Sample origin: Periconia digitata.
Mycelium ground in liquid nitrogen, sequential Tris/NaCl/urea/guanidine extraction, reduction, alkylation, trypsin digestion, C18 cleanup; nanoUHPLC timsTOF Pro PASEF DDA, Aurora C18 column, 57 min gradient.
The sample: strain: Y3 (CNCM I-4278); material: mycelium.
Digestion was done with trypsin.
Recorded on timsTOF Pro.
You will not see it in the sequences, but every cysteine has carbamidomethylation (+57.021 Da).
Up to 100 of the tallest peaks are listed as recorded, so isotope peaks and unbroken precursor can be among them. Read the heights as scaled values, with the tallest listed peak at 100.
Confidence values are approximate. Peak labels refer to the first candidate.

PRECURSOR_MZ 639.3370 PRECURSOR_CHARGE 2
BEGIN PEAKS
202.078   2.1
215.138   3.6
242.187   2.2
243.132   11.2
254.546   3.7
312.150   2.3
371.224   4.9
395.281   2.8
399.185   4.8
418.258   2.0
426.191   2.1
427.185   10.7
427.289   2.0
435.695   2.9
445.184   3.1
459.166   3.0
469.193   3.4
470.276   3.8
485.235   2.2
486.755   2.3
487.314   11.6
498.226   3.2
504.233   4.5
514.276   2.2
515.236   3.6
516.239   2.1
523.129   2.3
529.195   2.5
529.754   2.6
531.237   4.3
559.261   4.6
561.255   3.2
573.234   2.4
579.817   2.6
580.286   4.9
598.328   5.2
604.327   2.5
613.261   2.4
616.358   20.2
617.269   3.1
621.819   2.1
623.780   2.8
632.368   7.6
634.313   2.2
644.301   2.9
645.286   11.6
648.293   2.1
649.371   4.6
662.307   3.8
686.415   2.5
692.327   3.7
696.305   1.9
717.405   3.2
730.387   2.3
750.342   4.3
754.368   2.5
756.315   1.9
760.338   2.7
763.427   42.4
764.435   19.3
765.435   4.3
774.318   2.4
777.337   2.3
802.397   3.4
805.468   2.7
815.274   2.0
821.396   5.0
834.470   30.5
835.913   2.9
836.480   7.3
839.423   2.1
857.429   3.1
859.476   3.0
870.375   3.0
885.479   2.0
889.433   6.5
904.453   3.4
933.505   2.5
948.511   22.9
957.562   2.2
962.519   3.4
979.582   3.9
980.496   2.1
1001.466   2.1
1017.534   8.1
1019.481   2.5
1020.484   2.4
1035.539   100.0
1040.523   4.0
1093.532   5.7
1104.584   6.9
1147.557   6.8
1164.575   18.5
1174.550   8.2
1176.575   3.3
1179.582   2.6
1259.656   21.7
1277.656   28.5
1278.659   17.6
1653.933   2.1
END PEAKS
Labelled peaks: 487.314 y4 | 616.358 y5 +E | 763.427 y6 +F | 834.470 y7 +A | 948.511 y8 +N | 1035.539 y9 +S | 1164.575 y10 +E | 243.132 b2 +LE | 515.236 b5 +SNA | 662.307 b6 +F | 371.224 y3-NH3 | 1017.534 y9-H2O | 1147.557 y10-NH3 | 312.150 b3-H2O | 426.191 b4-H2O | 427.185 b4-NH3 | 498.226 b5-NH3 | 644.301 b6-H2O | 645.286 b6-NH3 | 774.318 b7-NH3 | 1001.466 b9-NH3 | 215.138 a2 | 634.313 a6 | 1277.656 prec | 516.239 b5 iso1 | 764.435 y6 iso1 | 765.435 y6 iso2 | 1278.659 prec iso1
Possible identities:
1. LESNAFEVQLK (high, 99%)
Calculated monoisotopic mass: 1276.6663 Da
Bond coverage: 7 of 10
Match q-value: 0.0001
From protein: Cell polarity protein (PDIGIT_LOCUS10827, A0A9W4XN58)
Location: 1092-1102
Taxon: Periconia digitata
Precursor neutral mass: 1276.659 Da